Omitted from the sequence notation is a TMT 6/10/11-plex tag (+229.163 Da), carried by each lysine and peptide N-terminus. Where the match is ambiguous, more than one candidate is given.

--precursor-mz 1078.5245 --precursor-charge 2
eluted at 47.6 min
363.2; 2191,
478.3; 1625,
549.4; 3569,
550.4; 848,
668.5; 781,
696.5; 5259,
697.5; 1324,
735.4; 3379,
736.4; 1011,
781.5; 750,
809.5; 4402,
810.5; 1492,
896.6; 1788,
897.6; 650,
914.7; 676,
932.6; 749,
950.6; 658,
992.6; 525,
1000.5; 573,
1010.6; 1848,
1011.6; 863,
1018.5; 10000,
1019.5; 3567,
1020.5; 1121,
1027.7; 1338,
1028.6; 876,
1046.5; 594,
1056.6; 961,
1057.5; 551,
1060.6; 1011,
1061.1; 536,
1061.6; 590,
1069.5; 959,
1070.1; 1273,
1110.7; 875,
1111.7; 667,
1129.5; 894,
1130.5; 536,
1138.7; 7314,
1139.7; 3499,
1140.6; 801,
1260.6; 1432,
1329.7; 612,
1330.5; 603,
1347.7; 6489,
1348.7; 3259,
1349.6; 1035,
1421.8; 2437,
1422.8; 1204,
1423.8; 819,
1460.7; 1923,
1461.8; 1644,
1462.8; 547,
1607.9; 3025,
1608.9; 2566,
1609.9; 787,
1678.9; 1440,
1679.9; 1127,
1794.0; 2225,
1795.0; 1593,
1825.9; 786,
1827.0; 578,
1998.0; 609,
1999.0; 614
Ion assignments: nothing assigned
Match: no confident match
Observed mass: 2155.034 Da

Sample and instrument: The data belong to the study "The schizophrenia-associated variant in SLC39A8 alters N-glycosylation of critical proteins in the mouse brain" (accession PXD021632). Sample organism: Mus musculus. Conditions of this sample: material: cerebral cortex; time: adult; extract: N-glycopeptides (HILIC and multi-lectin enrichment, PNGase F deglycosylated); fraction: 9. The digesting enzyme was trypsin. Recorded with CID fragmentation (instrument: Orbitrap Fusion Lumos). Expect fragment mass errors of up to 0.5 m/z.